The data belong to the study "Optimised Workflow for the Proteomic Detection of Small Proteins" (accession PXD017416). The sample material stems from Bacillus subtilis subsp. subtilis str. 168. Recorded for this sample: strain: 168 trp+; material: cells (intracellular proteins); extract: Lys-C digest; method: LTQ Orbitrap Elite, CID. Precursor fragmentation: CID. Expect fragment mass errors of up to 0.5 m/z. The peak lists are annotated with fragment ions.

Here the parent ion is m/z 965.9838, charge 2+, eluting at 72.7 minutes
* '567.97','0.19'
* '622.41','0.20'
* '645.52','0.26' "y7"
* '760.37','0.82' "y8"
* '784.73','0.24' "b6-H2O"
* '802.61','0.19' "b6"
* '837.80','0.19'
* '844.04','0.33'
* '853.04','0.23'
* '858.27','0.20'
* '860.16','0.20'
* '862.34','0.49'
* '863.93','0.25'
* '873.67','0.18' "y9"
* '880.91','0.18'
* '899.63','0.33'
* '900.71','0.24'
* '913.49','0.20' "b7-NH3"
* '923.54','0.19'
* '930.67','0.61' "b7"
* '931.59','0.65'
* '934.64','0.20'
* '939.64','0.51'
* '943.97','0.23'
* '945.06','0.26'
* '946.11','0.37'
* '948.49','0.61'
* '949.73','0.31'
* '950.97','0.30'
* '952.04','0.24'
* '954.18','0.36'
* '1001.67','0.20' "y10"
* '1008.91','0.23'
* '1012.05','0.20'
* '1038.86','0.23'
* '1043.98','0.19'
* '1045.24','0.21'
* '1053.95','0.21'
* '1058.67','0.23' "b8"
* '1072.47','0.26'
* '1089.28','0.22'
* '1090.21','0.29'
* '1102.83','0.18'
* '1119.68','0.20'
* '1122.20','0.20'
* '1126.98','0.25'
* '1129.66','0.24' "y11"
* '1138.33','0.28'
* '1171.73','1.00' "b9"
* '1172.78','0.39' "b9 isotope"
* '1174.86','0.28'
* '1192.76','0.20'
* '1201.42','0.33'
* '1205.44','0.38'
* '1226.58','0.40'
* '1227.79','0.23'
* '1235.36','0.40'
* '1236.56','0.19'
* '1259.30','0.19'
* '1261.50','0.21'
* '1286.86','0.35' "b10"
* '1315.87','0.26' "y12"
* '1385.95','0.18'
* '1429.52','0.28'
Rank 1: LLELFWQQIDPTDAGGQ
Reliability: 50%
Observed mass: 1929.953 Da